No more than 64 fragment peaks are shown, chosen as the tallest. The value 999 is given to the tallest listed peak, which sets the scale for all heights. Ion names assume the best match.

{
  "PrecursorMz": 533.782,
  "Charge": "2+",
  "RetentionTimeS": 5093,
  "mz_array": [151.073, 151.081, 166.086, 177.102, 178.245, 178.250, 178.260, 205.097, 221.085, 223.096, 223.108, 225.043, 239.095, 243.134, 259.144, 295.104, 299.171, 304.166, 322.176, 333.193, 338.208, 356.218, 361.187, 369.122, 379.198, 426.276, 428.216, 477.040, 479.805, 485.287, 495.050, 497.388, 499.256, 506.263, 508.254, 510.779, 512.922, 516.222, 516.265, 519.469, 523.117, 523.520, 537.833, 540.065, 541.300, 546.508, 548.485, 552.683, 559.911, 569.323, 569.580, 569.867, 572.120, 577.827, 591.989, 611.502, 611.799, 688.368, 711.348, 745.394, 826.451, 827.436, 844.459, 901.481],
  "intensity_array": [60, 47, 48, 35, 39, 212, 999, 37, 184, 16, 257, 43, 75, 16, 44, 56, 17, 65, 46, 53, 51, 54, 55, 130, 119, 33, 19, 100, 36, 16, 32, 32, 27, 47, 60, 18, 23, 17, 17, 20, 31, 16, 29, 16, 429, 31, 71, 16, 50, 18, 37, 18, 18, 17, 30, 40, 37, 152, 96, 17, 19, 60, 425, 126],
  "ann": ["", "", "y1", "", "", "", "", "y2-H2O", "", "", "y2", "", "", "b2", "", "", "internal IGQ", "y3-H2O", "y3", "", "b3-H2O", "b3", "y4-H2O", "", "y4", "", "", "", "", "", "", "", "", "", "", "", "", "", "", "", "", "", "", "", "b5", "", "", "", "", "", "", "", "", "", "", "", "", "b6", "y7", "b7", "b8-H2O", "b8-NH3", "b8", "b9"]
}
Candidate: ELIGQFGVGF (confidence 0.99)
Formula: C51H75N11O14; Intensity explained: 41%; Bonds covered: 7 of 9; Protein: Endoplasmin (HSP90B1, P14625); Position in protein: 190-199

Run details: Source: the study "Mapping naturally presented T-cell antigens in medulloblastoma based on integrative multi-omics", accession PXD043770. Source organism: Homo sapiens. Data were acquired on peptides that had not been treated with a protease. Instrument: Orbitrap Fusion Lumos, CID.